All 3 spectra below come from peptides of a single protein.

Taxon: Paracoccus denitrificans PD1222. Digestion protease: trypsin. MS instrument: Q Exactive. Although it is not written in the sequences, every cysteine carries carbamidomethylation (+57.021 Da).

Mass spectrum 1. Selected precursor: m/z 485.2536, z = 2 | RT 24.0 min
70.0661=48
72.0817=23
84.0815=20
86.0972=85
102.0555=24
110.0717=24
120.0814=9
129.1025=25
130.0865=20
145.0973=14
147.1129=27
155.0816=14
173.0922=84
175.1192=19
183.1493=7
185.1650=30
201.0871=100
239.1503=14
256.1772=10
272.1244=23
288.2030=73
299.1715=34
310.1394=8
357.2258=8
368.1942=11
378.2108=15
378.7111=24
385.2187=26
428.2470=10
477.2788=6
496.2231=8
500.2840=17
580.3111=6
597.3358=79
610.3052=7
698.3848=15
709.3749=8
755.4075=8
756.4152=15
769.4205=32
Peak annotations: 175.12: y1 +R; 288.20: y2 +L; 500.28: y4 +PD; 597.34: y5 +P; 299.17: y5^2; 698.38: y6 +T; 769.42: y7 +A; 201.09: b2 +AE; 272.12: b3 +A; 385.22: y3-H2O; 580.31: y5-NH3; 173.09: a2; 310.14: int(PPD); 70.07: imm. P; 86.10: imm. L/I; 102.06: imm. E
Matches:
1) AEATPPDLR (99%)

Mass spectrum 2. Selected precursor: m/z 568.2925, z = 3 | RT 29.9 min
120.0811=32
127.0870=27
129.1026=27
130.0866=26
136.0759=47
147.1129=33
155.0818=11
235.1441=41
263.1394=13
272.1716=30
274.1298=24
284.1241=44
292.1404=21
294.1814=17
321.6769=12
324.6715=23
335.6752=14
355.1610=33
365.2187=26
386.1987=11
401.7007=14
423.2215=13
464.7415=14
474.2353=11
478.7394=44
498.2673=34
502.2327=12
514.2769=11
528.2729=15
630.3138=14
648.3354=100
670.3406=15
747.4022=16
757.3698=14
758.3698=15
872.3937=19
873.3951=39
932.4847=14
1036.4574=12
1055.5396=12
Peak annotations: 147.11: y1 +K; 294.18: y2 +F; 365.22: y3 +A; 648.34: y6 +PAD; 324.67: y6^2; 747.40: y7 +V; 932.48: y9 +GQ; 155.08: b2 +GP; 292.14: b3 +H; 670.34: b6 +LQH; 335.68: b6^2; 386.20: b7^2 +T; 478.74: b9^2 +GQ; 1055.54: b10 +V; 528.27: b10^2; 129.10: y1-H2O; 130.09: y1-NH3; 274.13: b3-H2O; 127.09: a2; 284.12: int(PAD); 355.16: int(PADA); 502.23: int(PADAF); 120.08: imm. F
Matches:
1) GPHLQHTGQVPADAFK (99%)

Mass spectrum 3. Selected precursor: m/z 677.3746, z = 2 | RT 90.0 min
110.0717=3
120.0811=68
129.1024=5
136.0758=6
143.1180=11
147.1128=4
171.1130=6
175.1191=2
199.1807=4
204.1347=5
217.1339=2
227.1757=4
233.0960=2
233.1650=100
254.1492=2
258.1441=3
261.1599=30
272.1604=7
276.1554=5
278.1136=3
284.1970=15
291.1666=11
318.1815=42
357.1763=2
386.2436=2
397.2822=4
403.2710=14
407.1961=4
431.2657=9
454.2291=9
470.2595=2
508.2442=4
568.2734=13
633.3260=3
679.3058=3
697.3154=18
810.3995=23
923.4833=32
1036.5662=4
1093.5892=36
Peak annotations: 147.11: y1 +K; 204.13: y2 +G; 291.17: y3 +S; 454.23: y4 +Y; 568.27: y5 +N; 697.32: y6 +E; 810.40: y7 +I; 923.48: y8 +L; 1036.57: y9 +I; 1093.59: y10 +G; 261.16: b2 +FI; 318.18: b3 +G; 431.27: b4 +I; 129.10: y1-H2O; 679.31: y6-H2O; 233.17: a2; 403.27: a4; 143.12: int(IG-CO); 171.11: int(IG); 199.18: int(IL-CO); 227.18: int(IL); 278.11: int(NY); 284.20: int(IGI); 357.18: int(IEN); 397.28: int(IGIL); 470.26: int(LIEN); 120.08: imm. F; 136.08: imm. Y
Matches:
1) FIGILIENYSGK (99%)

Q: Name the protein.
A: Threonine--tRNA ligase (thrS, A1B0M2).

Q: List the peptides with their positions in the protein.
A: GPHLQHTGQVPADAFK (186-201), FIGILIENYSGK (531-542), AEATPPDLR (640-648).

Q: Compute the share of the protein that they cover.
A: 6% of the sequence (37 out of 648 residues).